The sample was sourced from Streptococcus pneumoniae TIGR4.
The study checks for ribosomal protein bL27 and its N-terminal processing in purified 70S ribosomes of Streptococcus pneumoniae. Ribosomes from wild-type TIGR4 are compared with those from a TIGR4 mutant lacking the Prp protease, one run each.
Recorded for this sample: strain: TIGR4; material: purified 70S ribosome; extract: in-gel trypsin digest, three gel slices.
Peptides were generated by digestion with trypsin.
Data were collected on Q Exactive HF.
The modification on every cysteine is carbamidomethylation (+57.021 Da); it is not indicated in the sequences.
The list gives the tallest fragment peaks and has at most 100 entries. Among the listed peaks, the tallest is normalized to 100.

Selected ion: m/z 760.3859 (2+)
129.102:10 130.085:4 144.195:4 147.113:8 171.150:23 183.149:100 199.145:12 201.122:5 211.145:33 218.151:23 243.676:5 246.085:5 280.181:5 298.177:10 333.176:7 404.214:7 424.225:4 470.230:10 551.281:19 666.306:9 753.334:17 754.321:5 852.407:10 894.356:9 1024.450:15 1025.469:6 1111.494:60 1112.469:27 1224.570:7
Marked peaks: [(147.113, "y1 +K"), (218.151, "y2 +A"), (333.176, "y3 +D"), (404.214, "y4 +A"), (551.281, "y5 +F"), (666.306, "y6 +D"), (753.334, "y7 +S"), (852.407, "y8 +V"), (1024.450, "y10 +GD"), (1111.494, "y11 +S"), (1224.570, "y12 +I"), (199.145, "b2 +VV"), (129.102, "y1-18"), (130.085, "y1-17"), (201.122, "y2-17"), (171.150, "a2"), (183.149, "internal-PI-28"), (211.145, "internal-PI"), (298.177, "internal-PIS")]
Interpretation: VVPISGDVSDFADAK (99%)
PTMs: none | Formula: C67H106N16O24 | Bonds covered: 12 of 14 | Source protein: 3-oxoacyl-[acyl-carrier-protein] reductase (fabG, A0A0H2UNR2) | Protein's organism: Streptococcus pneumoniae | Measured neutral mass: 1518.757 Da | Stretches of unproven order: G6-D7